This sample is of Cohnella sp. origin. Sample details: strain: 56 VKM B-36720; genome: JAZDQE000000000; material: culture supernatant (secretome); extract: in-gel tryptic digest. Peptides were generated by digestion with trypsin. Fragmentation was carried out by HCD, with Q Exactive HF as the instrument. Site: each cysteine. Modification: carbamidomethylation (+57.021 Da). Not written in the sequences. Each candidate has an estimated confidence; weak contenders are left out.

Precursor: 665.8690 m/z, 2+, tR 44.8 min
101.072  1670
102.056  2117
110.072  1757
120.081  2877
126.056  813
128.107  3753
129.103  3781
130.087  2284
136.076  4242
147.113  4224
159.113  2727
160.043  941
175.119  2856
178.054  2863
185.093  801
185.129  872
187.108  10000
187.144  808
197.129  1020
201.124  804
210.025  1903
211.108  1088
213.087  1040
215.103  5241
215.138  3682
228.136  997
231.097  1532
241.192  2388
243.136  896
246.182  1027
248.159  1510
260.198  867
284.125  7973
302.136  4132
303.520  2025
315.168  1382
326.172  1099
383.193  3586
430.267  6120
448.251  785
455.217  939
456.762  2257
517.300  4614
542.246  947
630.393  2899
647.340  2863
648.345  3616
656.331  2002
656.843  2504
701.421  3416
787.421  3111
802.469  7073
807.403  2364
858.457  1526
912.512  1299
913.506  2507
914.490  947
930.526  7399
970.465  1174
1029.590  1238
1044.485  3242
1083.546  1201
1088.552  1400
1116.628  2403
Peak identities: immonium Q = 101.072; y1-H2O+ = 129.103; y1-NH3+ = 130.087; y1+ = 147.113; internal SP = 185.093; internal AL = 185.129; a2+ = 187.108; internal LS = 201.124; b2+ = 215.103; internal VQ = 228.136; y2+ = 246.182; b3-H2O+ = 284.125; b3+ = 302.136; internal SVQ = 315.168; b4-H2O+ = 383.193; y4+ = 430.267; y9-H2O++ = 456.762; y5+ = 517.300; y7+ = 701.421; y8+ = 802.469; y9-H2O+ = 912.512; y9-NH3+ = 913.506; y9+ = 930.526; y10+ = 1029.590; y11+ = 1116.628
Candidates, best first:
1. DVSVQTALSPSVK: 99%
PTMs: none
Calculated mass: 1329.7140 Da
Intensity explained: 53%
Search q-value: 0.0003
Protein: Inosine-5'-monophosphate dehydrogenase (guaB, A0ABT6TR57)
Position in protein: 29-41